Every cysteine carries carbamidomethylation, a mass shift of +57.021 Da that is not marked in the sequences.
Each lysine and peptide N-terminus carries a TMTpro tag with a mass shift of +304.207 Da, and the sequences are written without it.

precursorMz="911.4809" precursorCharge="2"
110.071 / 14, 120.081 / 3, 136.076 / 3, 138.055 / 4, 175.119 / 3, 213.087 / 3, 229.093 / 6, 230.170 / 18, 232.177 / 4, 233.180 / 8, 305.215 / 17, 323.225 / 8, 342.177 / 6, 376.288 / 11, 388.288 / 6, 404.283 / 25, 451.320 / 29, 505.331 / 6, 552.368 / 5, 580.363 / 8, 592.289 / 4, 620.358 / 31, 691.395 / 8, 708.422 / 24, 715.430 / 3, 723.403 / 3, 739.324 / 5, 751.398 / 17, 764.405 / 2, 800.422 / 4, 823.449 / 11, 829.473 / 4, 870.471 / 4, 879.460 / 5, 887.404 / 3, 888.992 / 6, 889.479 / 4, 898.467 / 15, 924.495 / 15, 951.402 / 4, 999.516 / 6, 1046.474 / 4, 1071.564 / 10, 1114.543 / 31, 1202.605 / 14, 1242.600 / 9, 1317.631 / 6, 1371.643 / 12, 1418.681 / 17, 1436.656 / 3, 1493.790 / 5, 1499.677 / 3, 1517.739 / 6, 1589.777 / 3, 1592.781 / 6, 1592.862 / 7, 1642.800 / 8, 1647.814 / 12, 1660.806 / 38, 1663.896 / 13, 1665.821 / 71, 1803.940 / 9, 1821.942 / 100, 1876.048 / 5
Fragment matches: 120.08 F immonium | 305.22 intact tag | 376.29 a1 | 404.28 b1 | 451.32 y1 | 505.33 b2 | 580.36 y2 | 620.36 b3 | 691.40 y3-NH3 | 708.42 y3 | 723.40 a4 | 751.40 b4 | 823.45 y4 | 870.47 a5 | 898.47 b5 | 924.50 y5 | 999.52 b6 | 1071.56 y6 | 1114.54 b7 | 1202.61 y7 | 1242.60 b8 | 1317.63 y8 | 1371.64 b9 | 1418.68 y9
Best hit: VTDMFTDQEK 99%
Formula: C67[13C]14H130N14[15N]4O26S
Calculated mass: 1820.9475 Da
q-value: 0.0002
From protein: Coiled-coil domain-containing protein 90B, mitochondrial (Ccdc90b, Q4V897)
Protein's organism: Rattus norvegicus
Precursor neutral mass: 1820.947 Da
Residues whose order the peaks leave open: none

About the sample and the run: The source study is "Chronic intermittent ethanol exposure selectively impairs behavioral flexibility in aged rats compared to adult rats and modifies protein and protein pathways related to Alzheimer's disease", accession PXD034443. Sample species: Rattus norvegicus. The sample: material: hippocampus; time: young adult (8 weeks old at start); tmt mix: ethanol gavage and water gavage rats; fraction: 1. Digested with trypsin. The mass spectrometer was Q Exactive HF.